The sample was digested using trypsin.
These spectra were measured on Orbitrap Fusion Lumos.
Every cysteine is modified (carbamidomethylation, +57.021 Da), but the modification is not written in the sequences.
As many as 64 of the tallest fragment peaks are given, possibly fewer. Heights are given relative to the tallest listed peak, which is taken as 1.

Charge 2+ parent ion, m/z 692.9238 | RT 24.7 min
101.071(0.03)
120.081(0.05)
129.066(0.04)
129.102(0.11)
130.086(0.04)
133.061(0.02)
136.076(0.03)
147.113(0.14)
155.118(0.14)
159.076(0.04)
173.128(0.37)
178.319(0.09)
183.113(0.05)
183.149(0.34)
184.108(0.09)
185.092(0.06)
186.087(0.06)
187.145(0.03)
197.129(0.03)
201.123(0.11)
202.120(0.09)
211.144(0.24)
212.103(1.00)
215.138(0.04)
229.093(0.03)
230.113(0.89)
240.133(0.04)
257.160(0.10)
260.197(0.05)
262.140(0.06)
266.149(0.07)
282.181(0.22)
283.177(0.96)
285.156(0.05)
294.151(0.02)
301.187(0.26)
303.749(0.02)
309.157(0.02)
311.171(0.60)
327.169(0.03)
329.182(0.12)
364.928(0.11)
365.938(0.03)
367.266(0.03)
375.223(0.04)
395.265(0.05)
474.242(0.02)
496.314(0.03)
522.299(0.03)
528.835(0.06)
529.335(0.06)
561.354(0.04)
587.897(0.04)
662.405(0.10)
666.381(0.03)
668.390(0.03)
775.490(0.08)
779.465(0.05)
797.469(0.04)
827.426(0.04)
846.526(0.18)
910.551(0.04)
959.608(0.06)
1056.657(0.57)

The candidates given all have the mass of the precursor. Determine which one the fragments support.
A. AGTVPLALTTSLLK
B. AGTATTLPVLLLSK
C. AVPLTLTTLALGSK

A, sequence AGTVPLALTTSLLK. Series b and y, matched ions: 12 for A, 3 for B and 3 for C.

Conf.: 99%
Annotated peaks: y(1) at 147.113 | y(2) at 260.197 | y(5) at 561.354 | y(6) at 662.405 | y(7) at 775.490 | y(8) at 846.526 | y(9) at 959.608 | y(10) at 1056.657 | y(10)²⁺ at 528.835 | b(2) at 129.066 | b(3) at 230.113 | b(4) at 329.182 | y(1)-H2O at 129.102 | y(1)-NH3 at 130.086 | b(3)-H2O at 212.103 | b(4)-H2O at 311.171 | a(2) at 101.071 | a(3) at 202.120 | a(4) at 301.187 | internal GT at 159.076 | internal TV-CO at 173.128 | internal TV-H2O at 183.113 | internal PL-CO at 183.149 | internal LT-CO at 187.145 | internal VP at 197.129 | internal TV at 201.123 | internal PL at 211.144 | internal LT at 215.138 | internal PLA at 282.181 | internal PLAL at 395.265 | internal PLALT at 496.314 | y(10)²⁺+i at 529.335